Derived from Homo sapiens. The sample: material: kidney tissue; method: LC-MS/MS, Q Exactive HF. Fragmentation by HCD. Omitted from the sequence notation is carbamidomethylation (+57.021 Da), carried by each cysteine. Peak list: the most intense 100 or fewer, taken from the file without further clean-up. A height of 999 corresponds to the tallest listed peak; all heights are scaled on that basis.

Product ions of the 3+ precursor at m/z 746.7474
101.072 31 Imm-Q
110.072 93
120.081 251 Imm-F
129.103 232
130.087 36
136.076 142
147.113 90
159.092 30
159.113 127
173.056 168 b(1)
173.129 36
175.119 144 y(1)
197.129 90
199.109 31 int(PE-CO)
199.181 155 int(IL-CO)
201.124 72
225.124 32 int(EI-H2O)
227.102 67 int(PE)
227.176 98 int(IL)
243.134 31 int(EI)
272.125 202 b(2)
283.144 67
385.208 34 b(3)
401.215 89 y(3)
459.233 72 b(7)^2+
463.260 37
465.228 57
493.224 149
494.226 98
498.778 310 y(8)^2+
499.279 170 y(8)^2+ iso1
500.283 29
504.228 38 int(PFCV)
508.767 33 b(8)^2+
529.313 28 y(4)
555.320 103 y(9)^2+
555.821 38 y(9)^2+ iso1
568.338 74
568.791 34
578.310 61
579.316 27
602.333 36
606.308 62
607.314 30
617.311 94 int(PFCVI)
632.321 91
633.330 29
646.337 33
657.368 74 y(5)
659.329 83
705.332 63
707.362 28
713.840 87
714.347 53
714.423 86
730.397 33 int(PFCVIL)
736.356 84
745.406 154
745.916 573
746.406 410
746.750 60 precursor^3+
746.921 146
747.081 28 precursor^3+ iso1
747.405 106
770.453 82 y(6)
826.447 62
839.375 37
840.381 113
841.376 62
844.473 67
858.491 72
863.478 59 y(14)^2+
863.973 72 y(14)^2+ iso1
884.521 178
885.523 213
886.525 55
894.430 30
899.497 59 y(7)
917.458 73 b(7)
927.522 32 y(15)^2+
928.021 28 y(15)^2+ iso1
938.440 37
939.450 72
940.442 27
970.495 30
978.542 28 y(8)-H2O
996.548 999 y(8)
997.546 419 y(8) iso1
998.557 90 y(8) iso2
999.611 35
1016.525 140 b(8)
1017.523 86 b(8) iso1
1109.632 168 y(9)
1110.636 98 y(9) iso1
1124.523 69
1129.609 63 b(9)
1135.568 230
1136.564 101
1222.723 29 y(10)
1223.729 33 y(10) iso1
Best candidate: (carb)-EVIKPFCVILPEIQKPER (prob. 99%)
Modifications: carbamylation on the N-terminus; Calculated mass: 2237.2242 Da; Protein's organism: Homo sapiens